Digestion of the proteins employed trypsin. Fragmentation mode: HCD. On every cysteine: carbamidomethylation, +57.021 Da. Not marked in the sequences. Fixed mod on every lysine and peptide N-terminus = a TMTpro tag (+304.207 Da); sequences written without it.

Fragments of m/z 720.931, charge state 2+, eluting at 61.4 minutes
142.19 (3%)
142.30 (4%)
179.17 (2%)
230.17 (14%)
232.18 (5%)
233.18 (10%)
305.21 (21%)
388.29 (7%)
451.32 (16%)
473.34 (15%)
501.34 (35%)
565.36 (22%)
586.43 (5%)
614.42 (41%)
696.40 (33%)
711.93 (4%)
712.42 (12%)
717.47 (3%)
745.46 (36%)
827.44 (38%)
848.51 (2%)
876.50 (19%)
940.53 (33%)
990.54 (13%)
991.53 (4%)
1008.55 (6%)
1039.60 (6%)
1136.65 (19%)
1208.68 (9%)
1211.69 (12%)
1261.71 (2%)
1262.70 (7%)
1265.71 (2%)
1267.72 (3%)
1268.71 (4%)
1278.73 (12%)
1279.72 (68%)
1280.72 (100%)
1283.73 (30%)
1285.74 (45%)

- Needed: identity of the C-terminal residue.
  That is lysine (K).

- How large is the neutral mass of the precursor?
  Multiplying (m/z − 1.00728) by 2 gives a neutral mass of 1439.847 Da.

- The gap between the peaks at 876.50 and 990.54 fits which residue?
  The difference is 114.04, which corresponds to asparagine (N), residue mass 114.04.

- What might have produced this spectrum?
  PVLMMNK
Confidence: 99%
Competing matches: n/a

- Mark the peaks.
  {"y1": 451.32, "y2": 565.36, "y3": 696.40, "y4": 827.44, "y5": 940.53, "y6": 1039.60, "b2": 501.34, "b3": 614.42, "b4": 745.46, "b5": 876.50, "b6": 990.54, "a2": 473.34, "a3": 586.43, "a4": 717.47, "a5": 848.51, "p-H2O^2+": 711.93, "p-NH3^2+": 712.42, "intact tag": 305.21}